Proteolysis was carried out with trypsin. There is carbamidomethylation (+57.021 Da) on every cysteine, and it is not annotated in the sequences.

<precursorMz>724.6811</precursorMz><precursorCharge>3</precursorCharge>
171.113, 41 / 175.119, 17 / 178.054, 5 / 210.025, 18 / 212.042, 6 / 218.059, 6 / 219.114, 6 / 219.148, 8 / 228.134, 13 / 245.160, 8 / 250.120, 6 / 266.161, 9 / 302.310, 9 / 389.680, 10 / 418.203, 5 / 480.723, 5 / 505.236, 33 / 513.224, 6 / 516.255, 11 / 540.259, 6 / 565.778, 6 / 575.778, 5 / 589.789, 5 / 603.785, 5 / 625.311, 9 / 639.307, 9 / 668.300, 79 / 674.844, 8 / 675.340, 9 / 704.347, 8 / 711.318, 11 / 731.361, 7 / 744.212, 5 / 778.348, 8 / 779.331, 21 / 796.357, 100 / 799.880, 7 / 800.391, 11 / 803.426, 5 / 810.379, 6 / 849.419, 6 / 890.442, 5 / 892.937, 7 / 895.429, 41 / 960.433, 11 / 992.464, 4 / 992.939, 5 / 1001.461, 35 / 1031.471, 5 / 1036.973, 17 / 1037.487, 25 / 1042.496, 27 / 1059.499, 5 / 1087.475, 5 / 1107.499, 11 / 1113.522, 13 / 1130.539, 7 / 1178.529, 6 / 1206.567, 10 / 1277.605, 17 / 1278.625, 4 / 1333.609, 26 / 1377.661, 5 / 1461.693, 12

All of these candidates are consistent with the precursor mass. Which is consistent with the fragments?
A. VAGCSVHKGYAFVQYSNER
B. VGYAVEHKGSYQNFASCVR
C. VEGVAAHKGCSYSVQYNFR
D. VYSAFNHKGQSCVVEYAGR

A, VAGCSVHKGYAFVQYSNER.

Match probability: 0.99
Matched peaks: 171.11 (b2+) | 175.12 (y1+) | 218.06 (int(GC)) | 219.11 (int(AF)) | 228.13 (b3+) | 266.16 (int(HK)) | 389.68 (y6-H2O++) | 418.20 (y3+) | 505.24 (y4+) | 565.78 (b11++) | 639.31 (b12++) | 668.30 (y5+) | 711.32 (b7+) | 731.36 (y12++) | 778.35 (y6-H2O+) | 779.33 (y6-NH3+) | 796.36 (y6+) | 799.88 (y13++) | 849.42 (y14++) | 892.94 (y15++) | 895.43 (y7+) | 992.46 (y17-H2O++) | 992.94 (y17-NH3++) | 1001.46 (y17++) | 1036.97 (y18++) | 1042.50 (y8+) | 1059.50 (b10+) | 1113.52 (y9+) | 1130.54 (b11+) | 1277.61 (b12+) | 1333.61 (y11+) | 1461.69 (y12+)